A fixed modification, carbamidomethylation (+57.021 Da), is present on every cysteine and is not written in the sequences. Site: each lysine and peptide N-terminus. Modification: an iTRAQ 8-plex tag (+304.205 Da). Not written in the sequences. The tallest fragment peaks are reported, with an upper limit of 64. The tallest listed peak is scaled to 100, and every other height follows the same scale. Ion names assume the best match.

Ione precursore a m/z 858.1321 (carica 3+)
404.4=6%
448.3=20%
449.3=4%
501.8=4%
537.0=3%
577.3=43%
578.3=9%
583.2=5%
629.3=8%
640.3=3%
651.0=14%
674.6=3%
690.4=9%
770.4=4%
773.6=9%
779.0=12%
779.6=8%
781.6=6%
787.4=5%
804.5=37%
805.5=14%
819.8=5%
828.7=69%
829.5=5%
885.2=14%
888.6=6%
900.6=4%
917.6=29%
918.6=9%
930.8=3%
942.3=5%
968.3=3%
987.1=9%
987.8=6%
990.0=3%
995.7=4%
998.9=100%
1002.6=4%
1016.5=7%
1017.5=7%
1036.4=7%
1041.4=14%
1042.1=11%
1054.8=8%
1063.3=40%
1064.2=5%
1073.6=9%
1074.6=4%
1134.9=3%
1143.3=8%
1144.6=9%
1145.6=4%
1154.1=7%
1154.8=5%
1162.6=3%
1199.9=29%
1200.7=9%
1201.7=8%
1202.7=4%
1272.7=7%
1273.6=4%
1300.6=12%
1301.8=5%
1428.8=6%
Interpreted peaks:
- b(1), 404.4
- y(3), 448.3
- y(3) isotope, 449.3
- y(4), 577.3
- y(4) isotope, 578.3
- b(11)^2, 651.0
- b(4), 674.6
- y(5), 690.4
- b(5), 773.6
- b(13)^2, 779.0
- y(6)-NH3, 787.4
- y(6), 804.5
- y(6) isotope, 805.5
- b(14)^2, 828.7
- b(15)^2, 885.2
- b(6), 888.6
- y(7), 917.6
- y(7) isotope, 918.6
- b(17)^2, 998.9
- b(8), 1002.6
- y(8), 1016.5
- b(18)^2, 1063.3
- b(9), 1073.6
- b(9) isotope, 1074.6
- b(19)^2, 1143.3
- y(9), 1144.6
- y(9) isotope, 1145.6
- b(20)^2, 1199.9
- y(10), 1272.7
- y(10) isotope, 1273.6
- b(11), 1300.6
- b(11) isotope, 1301.8
- b(12), 1428.8
Proposed sequence: VAAQVDGGAQVQQVLNIECLR [0.99]
Bond coverage: 16 of 20
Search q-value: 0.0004
Protein: AP-2 complex subunit alpha (Ap2a1, A0A8I6A4J2)
Precursor neutral mass: 2571.374 Da
Residues the ladder does not order: A2-Q4, Q10-V11

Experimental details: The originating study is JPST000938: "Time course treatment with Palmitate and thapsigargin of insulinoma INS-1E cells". The specimen is from Rattus rattus. The sample: material: INS-1E insulinoma cells; strain: INS-1E. The peptides result from digestion with trypsin. Measured on LTQ Orbitrap Velos (CID). Fragment masses are of low resolution, good to about 0.5 m/z.